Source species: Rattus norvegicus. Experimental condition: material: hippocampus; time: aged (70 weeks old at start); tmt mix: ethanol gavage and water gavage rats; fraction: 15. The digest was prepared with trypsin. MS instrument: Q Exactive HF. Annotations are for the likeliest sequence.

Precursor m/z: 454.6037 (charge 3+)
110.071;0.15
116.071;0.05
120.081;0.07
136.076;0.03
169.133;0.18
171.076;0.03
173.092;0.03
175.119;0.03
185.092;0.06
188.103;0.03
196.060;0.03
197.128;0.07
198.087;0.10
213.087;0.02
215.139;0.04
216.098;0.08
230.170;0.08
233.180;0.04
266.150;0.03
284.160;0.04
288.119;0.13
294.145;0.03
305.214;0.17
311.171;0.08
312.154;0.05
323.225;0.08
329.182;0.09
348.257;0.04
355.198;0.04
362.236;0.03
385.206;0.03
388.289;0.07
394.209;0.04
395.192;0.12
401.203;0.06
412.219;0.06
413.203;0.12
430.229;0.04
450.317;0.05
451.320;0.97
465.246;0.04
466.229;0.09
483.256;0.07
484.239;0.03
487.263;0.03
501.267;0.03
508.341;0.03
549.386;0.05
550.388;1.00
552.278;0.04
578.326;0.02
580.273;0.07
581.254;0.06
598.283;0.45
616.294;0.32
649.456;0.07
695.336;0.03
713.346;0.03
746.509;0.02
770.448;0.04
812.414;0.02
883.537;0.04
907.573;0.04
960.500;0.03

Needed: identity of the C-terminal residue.
Residue: lysine (K).

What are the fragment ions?
169.133 is PV-CO internal | 173.092 is TA internal | 185.092 is DP-CO internal | 188.103 is a2 | 197.128 is PV internal | 198.087 is b2-H2O | 213.087 is DP internal | 215.139 is LT internal | 216.098 is b2 | 288.119 is TAD internal | 305.214 is whole tag | 311.171 is b3-H2O | 312.154 is b3-NH3 | 329.182 is b3 | 401.203 is LTAD internal | 412.219 is b4-H2O | 413.203 is b4-NH3 | 430.229 is b4 | 451.320 is y1 | 483.256 is b5-H2O | 484.239 is b5-NH3 | 501.267 is b5 | 550.388 is y2 | 598.283 is b6-H2O | 616.294 is b6 | 649.456 is y3 | 695.336 is b7-H2O | 713.346 is b7 | 746.509 is y4 | 812.414 is b8

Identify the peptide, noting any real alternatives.
QSLTADPVVK(+304.21)
Match confidence: confident, 99%

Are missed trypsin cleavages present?
It has none.

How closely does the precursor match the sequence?
Calc. m/z 454.6035, error +0.4 ppm.

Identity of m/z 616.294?
The signal at m/z 616.294 is annotated b6: the first 6 residues (QSLTAD), charge 1+.